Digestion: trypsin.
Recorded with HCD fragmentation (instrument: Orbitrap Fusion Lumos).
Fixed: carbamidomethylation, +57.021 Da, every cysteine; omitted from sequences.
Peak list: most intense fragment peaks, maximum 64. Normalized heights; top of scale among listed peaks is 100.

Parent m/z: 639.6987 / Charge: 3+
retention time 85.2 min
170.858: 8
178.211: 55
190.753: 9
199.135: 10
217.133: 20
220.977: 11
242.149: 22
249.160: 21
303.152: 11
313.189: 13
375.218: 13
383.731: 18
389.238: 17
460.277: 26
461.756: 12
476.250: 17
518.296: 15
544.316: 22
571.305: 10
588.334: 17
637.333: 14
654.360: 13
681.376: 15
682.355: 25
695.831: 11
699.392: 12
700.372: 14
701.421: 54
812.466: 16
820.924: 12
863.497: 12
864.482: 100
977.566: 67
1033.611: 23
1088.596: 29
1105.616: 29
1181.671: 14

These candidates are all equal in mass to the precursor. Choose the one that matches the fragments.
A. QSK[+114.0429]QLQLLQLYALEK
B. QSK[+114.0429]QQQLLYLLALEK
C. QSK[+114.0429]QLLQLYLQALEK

Candidate C.

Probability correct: 0.99
Matched peaks:
int QL: 242.149
int LQA: 313.189
y3: 389.238
y4: 460.277
b7-H2O++: 461.756
int YLQA: 476.250
b8-H2O++: 518.296
y9-H2O++: 544.316
y5-NH3: 571.305
y5: 588.334
b5-H2O: 681.376
b5-NH3: 682.355
b5: 699.392
y6: 701.421
b6: 812.466
y7: 864.482
y8: 977.566
y9-NH3: 1088.596
y9: 1105.616